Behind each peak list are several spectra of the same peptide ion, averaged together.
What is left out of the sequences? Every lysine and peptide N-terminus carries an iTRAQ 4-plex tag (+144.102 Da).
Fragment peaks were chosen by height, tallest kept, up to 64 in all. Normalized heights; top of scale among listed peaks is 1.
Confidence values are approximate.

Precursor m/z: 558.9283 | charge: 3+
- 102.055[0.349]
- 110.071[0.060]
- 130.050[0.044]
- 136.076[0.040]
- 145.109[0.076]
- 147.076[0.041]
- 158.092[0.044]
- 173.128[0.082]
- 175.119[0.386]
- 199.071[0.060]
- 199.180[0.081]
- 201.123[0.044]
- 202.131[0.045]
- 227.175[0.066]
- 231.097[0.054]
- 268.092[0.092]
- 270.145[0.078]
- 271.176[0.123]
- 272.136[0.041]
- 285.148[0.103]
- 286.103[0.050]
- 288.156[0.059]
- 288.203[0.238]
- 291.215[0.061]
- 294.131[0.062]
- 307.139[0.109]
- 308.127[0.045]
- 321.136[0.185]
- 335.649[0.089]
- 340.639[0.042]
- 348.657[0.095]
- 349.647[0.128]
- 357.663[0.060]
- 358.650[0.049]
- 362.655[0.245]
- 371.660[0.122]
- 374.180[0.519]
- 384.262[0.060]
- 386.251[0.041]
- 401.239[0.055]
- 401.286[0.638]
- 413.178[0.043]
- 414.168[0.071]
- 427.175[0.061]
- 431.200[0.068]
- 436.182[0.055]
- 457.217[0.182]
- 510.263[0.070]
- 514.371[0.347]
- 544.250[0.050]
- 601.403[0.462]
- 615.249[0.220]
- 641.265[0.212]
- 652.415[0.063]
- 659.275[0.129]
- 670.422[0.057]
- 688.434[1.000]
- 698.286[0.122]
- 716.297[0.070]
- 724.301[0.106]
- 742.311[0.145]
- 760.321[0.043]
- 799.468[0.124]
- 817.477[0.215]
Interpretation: GGDTS(+79.97)DTESSIIIR
Est. probability: 60%
Lower-ranked matches: GGDT(+79.97)SDTESSIIIR, 30%; GGDTSDT(+79.97)ESSIIIR, 10%
Explained peaks (top candidate):
- E immonium, 102.055
- intact tag, 145.109
- y1-NH3, 158.092
- int SI-CO, 173.128
- y1, 175.119
- int II-CO, 199.180
- int SI, 201.123
- b1, 202.131
- int II, 227.175
- int TE, 231.097
- int SSI-H2O, 270.145
- y2-NH3, 271.176
- int SSI, 288.156
- y2, 288.203
- b3, 374.180
- y3-NH3, 384.262
- int SSII, 401.239
- y3, 401.286
- b4-H2O, 457.217
- y4, 514.371
- b5-H3PO4, 544.250
- y5, 601.403
- b6-H3PO4, 659.275
- y6-H2O, 670.422
- y6, 688.434
- b7-H3PO4, 760.321
- y7-H2O, 799.468
- y7, 817.477

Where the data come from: The sample derives from Mus musculus. Fragmentation: HCD.